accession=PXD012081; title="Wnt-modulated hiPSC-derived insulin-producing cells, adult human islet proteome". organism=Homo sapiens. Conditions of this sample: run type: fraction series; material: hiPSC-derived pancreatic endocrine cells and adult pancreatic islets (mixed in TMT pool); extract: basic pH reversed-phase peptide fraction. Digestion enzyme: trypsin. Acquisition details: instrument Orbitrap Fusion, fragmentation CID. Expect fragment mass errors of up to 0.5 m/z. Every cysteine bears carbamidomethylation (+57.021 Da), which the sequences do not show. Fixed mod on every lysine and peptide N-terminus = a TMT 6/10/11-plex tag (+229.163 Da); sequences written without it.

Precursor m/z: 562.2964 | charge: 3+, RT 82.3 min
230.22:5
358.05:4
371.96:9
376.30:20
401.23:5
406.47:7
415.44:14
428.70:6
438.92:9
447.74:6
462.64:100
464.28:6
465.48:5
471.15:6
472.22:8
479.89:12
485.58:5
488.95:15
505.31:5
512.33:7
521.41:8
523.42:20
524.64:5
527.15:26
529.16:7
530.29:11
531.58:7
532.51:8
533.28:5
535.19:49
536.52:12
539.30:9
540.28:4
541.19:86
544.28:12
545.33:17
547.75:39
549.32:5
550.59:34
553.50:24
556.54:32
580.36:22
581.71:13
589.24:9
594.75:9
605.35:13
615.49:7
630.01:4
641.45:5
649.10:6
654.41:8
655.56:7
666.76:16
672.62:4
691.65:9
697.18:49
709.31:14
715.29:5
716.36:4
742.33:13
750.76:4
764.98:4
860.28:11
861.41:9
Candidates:
- LFDHSM(+15.99)EGFK	0.99
PTMs: oxidation on M6
Elemental formula: C71[13C]8H119N15[15N]2O21S
Precursor mass error: -1.3 ppm
Cleavages seen: 7 of 9
From protein: Proprotein convertase subtilisin/kexin type 5 (PCSK5, Q92824)
Measured neutral mass: 1683.867 Da
Peaks accounted for: y7^2+ 541.19, prec-H2O^3+ 556.54, b7^2+ 553.50, y3 580.36, y2 523.42, y1 376.30, b6^2+ 488.95, b5^2+ 415.44, y4 709.31, b3 605.35, b8^2+ 581.71, b4 742.33, b6-H2O^2+ 479.89, b7-H2O^2+ 544.28, b4^2+ 371.96, y5^2+ 428.70, y2-H2O 505.31